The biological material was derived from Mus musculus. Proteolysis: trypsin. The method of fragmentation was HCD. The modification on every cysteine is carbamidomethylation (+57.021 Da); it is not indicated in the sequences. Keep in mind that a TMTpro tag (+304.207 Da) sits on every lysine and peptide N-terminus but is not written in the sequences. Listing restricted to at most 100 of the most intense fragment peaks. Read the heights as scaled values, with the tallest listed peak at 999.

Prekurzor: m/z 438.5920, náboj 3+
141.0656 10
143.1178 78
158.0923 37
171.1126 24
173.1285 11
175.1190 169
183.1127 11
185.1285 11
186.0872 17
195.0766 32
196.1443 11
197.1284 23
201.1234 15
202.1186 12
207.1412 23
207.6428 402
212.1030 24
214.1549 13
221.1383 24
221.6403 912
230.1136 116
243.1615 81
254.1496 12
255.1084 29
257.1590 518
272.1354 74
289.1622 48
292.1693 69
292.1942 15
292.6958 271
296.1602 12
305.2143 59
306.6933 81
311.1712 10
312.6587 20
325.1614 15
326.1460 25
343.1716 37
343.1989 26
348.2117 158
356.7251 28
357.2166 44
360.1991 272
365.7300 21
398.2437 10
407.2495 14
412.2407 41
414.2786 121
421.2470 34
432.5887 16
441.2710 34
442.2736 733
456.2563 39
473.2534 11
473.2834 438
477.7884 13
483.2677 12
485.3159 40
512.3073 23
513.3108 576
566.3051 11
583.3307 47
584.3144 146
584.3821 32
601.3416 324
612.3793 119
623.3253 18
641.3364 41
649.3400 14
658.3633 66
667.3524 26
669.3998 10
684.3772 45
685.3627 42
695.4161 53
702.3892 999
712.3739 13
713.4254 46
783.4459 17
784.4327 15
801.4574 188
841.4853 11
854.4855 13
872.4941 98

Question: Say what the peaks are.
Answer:
175.12: y1
289.16: y2
360.20: y3
473.28: y4
601.34: y5
702.39: y6
801.46: y7
872.49: y8
442.27: b1
221.64: b1++
513.31: b2
257.16: b2++
612.38: b3
306.69: b3++
713.43: b4
357.22: b4++
841.49: b5
421.25: b5++
477.79: b6++
158.09: y1-NH3
272.14: y2-NH3
343.17: y3-NH3
456.26: y4-NH3
584.31: y5-NH3
684.38: y6-H2O
685.36: y6-NH3
783.45: y7-H2O
784.43: y7-NH3
854.49: y8-H2O
695.42: b4-H2O
348.21: b4-H2O++
412.24: b5-H2O++
414.28: a1
485.32: a2
584.38: a3
432.59: p-H2O+++
143.12: AV-CO internal
171.11: AV internal
173.13: VT-CO internal
183.11: VT-H2O internal
185.13: LA internal
186.09: AN internal
201.12: VT internal
202.12: TQ-CO internal
212.10: TQ-H2O internal
230.11: TQ internal
343.20: TQL internal
305.21: intact tag

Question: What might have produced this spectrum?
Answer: HAVTQLANR
Estimated confidence: high, 99%

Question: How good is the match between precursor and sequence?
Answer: Since the calculated m/z is 438.5918, the error works out to +0.4 ppm.

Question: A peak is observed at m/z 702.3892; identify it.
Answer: Assignment for m/z 702.3892: y6, i.e. the last 6 residues (TQLANR), charge 1+.

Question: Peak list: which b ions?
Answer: b1, b2, b3, b4, b5 and b6.